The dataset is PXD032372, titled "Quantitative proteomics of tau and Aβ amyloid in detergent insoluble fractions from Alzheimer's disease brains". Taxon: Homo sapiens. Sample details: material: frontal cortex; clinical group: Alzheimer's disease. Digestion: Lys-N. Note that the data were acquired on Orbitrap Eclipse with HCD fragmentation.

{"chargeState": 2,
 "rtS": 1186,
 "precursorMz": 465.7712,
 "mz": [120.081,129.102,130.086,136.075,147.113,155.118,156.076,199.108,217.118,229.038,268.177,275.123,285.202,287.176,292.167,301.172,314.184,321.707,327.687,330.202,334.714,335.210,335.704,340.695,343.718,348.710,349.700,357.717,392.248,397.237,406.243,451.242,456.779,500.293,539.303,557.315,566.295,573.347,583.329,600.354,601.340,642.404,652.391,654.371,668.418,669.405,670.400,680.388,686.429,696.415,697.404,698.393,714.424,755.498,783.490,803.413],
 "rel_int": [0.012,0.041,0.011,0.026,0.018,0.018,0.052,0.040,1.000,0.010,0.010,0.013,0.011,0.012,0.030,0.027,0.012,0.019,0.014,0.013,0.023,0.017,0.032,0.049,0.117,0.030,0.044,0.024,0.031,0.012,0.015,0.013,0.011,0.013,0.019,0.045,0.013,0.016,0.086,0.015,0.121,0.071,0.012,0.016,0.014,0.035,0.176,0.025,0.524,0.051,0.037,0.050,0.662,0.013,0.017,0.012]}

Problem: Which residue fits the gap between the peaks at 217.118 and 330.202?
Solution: Observed 113.084, residue mass 113.084, matched to leucine or isoleucine (L/I).

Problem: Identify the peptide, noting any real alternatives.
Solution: KRNTTIPT (99%)

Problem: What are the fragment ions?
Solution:
217.118,y2
714.424,b6
686.429,a6
601.340,b5
583.329,b5-H2O
696.415,b6-H2O
199.108,y2-H2O
697.404,b6-NH3
292.167,b5-H2O^2
348.710,b6-H2O^2
301.172,b5^2
357.717,b6^2
573.347,a5
406.243,b7^2
500.293,b4
330.202,y3
397.237,b7-H2O^2
285.202,b2
268.177,b2-NH3

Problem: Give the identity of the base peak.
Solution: m/z 217.118 is assigned as y2, that is, the last 2 residues (PT), charge 1+.

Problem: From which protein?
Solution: Heat shock-related 70 kDa protein 2 (HSPA2, P54652), residues 418 to 425; it is shared, with other genes numbering 1.

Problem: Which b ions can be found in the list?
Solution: b2, b4, b5, b6 and b7.

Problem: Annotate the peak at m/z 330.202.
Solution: The ion observed at m/z 330.202 is y3. It represents the last 3 residues (IPT), charge 1+.